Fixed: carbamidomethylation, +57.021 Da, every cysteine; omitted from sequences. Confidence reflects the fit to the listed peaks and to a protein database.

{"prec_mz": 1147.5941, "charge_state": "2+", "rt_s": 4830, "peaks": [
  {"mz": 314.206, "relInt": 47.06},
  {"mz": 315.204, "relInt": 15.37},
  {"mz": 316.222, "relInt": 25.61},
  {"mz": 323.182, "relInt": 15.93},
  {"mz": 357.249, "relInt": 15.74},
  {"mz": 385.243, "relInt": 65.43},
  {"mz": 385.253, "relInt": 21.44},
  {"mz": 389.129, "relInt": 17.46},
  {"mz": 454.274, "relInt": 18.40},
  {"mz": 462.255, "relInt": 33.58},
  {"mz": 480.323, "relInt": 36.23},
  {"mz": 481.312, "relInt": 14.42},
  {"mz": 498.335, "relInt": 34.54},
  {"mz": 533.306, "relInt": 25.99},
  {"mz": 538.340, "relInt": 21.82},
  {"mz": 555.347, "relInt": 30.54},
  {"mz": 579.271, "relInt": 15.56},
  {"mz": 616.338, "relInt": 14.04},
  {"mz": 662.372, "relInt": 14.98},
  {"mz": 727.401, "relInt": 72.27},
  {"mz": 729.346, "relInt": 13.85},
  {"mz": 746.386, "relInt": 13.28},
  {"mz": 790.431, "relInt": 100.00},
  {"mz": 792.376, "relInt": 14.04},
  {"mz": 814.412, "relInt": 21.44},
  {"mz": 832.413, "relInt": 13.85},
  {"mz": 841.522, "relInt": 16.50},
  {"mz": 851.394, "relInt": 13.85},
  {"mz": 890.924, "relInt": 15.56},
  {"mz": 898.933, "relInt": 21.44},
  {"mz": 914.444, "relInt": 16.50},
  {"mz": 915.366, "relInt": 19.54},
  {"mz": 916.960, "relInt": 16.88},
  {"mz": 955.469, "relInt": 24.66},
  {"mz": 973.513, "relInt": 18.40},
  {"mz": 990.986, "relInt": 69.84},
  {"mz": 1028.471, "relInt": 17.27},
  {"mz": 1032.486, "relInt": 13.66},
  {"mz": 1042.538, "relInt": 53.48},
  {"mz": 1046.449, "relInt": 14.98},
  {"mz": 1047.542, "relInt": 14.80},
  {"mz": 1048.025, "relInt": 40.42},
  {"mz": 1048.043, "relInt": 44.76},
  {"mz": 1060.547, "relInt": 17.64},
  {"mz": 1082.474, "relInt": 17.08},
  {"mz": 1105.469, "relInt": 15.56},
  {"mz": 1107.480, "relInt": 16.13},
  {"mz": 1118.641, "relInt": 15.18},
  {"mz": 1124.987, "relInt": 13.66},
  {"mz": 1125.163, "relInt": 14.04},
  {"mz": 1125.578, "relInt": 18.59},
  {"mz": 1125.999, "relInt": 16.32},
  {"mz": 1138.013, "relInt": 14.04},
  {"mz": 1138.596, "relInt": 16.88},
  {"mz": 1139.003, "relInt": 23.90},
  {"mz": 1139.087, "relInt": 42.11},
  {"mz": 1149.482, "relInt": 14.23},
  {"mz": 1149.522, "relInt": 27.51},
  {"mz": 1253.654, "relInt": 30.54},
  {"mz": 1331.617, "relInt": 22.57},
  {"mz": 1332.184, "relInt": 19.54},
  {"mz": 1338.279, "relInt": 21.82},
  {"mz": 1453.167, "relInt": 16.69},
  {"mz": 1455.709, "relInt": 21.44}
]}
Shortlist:
1. TVLAIGGDLSDADYIKEAIDSK [0.60]
2. TVLALGGDLSDADYIKEAIDSK [0.30]
Neutral mass: 2293.174 Da
Peak labels (first sequence): {"790.43": "y7", "727.40": "b8", "990.99": "y19^2+", "385.24": "b4", "1042.54": "b11", "314.21": "b3", "1139.09": "p-NH3^2+", "480.32": "b5-H2O", "498.34": "b5", "462.26": "y4", "555.35": "b6", "955.47": "y18^2+", "898.93": "y17^2+", "973.51": "b19^2+", "389.13": "internal-SDAD", "916.96": "b18^2+", "1138.60": "p-H2O^2+", "357.25": "a4", "1047.54": "y20^2+"}

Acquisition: The material is from Adineta vaga. Sample conditions: material: whole animal soluble protein extract. Protein digestion was performed with trypsin. Which instrument? timsTOF Pro.